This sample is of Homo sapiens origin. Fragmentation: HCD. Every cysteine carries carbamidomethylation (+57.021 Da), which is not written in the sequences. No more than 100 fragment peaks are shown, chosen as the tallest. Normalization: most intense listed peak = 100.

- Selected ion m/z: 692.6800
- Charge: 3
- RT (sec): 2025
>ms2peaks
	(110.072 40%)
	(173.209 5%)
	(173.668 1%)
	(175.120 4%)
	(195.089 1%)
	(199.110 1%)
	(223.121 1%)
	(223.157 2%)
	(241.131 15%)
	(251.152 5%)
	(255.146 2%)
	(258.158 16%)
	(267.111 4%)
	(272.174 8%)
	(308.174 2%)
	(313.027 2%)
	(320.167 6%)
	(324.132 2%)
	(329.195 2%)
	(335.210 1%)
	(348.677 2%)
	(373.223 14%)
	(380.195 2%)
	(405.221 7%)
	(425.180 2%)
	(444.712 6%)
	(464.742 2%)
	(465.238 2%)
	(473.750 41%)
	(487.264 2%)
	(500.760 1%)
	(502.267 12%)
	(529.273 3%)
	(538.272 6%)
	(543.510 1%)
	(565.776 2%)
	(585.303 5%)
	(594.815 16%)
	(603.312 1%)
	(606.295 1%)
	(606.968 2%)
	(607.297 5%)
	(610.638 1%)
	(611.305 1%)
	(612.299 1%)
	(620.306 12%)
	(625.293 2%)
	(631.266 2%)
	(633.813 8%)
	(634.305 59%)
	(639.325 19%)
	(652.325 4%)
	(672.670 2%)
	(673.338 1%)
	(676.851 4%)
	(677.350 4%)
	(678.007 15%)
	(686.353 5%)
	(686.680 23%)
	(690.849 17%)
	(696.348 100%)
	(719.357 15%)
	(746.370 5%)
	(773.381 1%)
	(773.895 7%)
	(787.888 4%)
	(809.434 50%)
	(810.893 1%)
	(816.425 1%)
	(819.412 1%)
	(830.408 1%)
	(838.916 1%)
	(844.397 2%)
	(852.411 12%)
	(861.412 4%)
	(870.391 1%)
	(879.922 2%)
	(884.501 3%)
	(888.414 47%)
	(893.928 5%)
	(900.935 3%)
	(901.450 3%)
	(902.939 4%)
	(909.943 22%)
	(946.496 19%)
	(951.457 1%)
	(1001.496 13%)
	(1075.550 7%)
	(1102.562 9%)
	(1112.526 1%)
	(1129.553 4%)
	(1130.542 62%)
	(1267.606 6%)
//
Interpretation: TRPTETSN(deam)LEHLGHETPR - 99%
Mods: deamidation on N8 | Molecular formula: C86H138N28O32 | Calculated mass: 2075.0032 Da | Bond coverage: 16 of 17 | From protein: N-acetylglucosamine-1-phosphotransferase subunit gamma (GNPTG, Q9UJJ9) | Protein positions: 271-288 | Organism: Homo sapiens | Neutral mass: 2075.018 Da | Residues the ladder does not order: T1-R2
Peaks accounted for: [(175.12, "y1"), (272.17, "y2"), (373.22, "y3"), (502.27, "y4"), (639.33, "y5"), (320.17, "y5^2+"), (696.35, "y6"), (348.68, "y6^2+"), (809.43, "y7"), (405.22, "y7^2+"), (946.50, "y8"), (473.75, "y8^2+"), (538.27, "y9^2+"), (594.82, "y10^2+"), (652.33, "y11^2+"), (746.37, "y13^2+"), (810.89, "y14^2+"), (861.41, "y15^2+"), (909.94, "y16^2+"), (606.97, "y16^3+"), (258.16, "b2"), (585.30, "b5"), (686.35, "b6"), (773.38, "b7"), (888.41, "b8"), (444.71, "b8^2+"), (1001.50, "b9"), (1130.54, "b10"), (565.78, "b10^2+"), (1267.61, "b11"), (634.31, "b11^2+"), (690.85, "b12^2+"), (719.36, "b13^2+"), (787.89, "b14^2+"), (852.41, "b15^2+"), (902.94, "b16^2+"), (951.46, "b17^2+"), (255.15, "y2-17"), (464.74, "y8-18^2+"), (465.24, "y8-17^2+"), (529.27, "y9-18^2+"), (900.94, "y16-18^2+"), (241.13, "b2-17"), (1112.53, "b10-18"), (893.93, "b16-18^2+"), (686.68, "precursor-18^3+"), (195.09, "internal GH"), (199.11, "internal PT"), (223.16, "internal HL-28"), (251.15, "internal HL"), (267.11, "internal EH"), (308.17, "internal HLG"), (324.13, "internal GHE"), (380.20, "internal LEH"), (425.18, "internal GHET"), (631.27, "internal PTETSN(deam)"), (110.07, "immonium H")]